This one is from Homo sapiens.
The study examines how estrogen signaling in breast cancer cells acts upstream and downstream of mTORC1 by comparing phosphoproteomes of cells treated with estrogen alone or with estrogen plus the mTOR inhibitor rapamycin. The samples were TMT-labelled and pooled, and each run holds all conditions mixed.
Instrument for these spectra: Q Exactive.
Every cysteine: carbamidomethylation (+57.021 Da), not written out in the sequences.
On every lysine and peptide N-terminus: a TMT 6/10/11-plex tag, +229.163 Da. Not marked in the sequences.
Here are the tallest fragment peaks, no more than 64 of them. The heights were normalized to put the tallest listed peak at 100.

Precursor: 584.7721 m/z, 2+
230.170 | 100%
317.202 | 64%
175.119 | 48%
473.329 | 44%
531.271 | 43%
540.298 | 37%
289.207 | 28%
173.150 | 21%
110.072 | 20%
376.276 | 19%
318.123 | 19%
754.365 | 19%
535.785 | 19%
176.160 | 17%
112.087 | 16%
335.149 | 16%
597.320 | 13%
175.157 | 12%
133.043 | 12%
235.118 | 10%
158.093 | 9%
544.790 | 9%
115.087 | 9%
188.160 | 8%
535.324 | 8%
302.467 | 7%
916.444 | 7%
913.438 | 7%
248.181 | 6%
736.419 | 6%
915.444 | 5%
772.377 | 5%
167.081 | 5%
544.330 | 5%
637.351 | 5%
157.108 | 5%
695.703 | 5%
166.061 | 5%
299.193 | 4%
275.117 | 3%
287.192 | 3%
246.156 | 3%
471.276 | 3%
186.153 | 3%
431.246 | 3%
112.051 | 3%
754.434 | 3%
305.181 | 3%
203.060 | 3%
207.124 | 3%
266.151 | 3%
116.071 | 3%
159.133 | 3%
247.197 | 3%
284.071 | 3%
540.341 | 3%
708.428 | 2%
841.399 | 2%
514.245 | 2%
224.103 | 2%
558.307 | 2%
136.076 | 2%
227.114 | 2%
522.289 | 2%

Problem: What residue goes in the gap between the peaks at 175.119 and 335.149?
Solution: They sit 160.030 apart, and that matches cysteine (C) with carbamidomethylation (residue mass 160.031).

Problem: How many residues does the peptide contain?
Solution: The peptide has 8 residues.

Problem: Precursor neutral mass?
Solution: A neutral mass of 1167.530 Da follows from (m/z − 1.00728) × 2.

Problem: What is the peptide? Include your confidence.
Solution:
* SPGS(ph)PVCR	almost certain, 99%

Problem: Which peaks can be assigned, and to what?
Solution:
- tag ion, 230.170
- b1, 317.202
- y1, 175.119
- y4, 531.271
- b4-H3PO4, 540.298
- a1, 289.207
- y2-NH3, 318.123
- y7-H3PO4, 754.365
- parent-H3PO4^2, 535.785
- imm. R-NH3, 112.087
- y2, 335.149
- imm. C(cam), 133.043
- y1-NH3, 158.093
- b6-H3PO4, 736.419
- b5-H3PO4, 637.351
- y1-H2O, 157.108
- b3, 471.276
- y4-NH3, 514.245

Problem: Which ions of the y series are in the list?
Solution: y1, y2 and y4.